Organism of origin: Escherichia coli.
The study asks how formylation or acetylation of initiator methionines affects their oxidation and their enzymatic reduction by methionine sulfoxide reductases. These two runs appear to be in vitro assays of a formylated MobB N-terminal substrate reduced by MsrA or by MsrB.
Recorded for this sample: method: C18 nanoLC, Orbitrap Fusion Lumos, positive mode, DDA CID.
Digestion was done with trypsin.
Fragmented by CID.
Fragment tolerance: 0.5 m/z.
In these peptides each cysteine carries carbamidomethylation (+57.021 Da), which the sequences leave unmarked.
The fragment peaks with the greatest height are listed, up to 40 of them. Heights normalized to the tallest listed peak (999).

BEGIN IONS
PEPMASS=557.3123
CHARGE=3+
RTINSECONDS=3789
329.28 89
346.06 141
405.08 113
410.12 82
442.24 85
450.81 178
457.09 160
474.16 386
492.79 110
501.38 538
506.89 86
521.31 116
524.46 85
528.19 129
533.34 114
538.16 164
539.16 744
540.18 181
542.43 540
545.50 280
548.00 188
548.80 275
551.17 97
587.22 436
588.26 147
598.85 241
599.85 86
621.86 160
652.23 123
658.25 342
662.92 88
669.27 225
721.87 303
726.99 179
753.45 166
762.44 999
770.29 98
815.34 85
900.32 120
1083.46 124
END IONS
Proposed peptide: INSLGALTGGQALQQAK [99%]
Matched intensity: 87%
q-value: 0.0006
Observed mass: 1668.915 Da
Order taken from the database: I1-N2, S3-L4, G5-L7, G9-Q11
Fragment annotation: y3 = 346.06; b9-18^2 = 405.08; b4-18 = 410.12; y9^2 = 450.81; y4-17 or a5 = 457.09; y4 = 474.16; y10^2 = 501.38; b11^2 = 506.89; a6 = 528.19; b12-18^2 = 533.34; b6-18 = 538.16; b6-17 = 539.16; b6-17 13C = 540.18; b12^2 = 542.43; y11-18^2 = 548.80; precursor-18^3 = 551.17; y5 = 587.22; y5 13C = 588.26; b13^2 = 598.85; y13^2 = 621.86; b7-17 = 652.23; y6 = 658.25; b14^2 = 662.92; b7 = 669.27; y15^2 = 721.87; b15^2 = 726.99; b16-18^2 = 753.45; b16^2 = 762.44; b8 = 770.29; y9 = 900.32; b12 = 1083.46